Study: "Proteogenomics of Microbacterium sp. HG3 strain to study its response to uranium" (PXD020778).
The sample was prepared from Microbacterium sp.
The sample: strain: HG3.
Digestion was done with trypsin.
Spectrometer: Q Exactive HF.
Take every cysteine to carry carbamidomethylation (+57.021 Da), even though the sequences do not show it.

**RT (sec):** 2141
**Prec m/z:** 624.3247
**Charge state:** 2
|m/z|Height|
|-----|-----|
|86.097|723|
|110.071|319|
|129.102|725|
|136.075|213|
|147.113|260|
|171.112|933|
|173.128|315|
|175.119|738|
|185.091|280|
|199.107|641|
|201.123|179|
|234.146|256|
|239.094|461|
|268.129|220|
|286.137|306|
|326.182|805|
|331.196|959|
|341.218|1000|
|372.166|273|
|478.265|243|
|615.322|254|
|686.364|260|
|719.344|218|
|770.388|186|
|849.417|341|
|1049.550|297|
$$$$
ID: TPSLYAHFPSK
Confidence: 0.99
Close rivals: nothing close
PTMs: none
Molecular formula: C59H86N14O16
Precursor mass error: +0.2 ppm
Intensity explained: 72%
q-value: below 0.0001
Order not shown by the fragments: T1-P2
Interpreted peaks: {"86.097": "Imm-L/I", "110.071": "Imm-H", "129.102": "y1-H2O", "136.075": "Imm-Y", "147.113": "y1", "171.112": "a2", "173.128": "internal-SL-CO", "185.091": "internal-PS", "199.107": "b2", "201.123": "internal-SL", "234.146": "y2", "268.129": "b3-H2O", "286.137": "b3", "331.196": "y3", "372.166": "internal-YAH", "478.265": "y4", "615.322": "y5", "686.364": "y6", "770.388": "b7", "849.417": "y7", "1049.550": "y9"}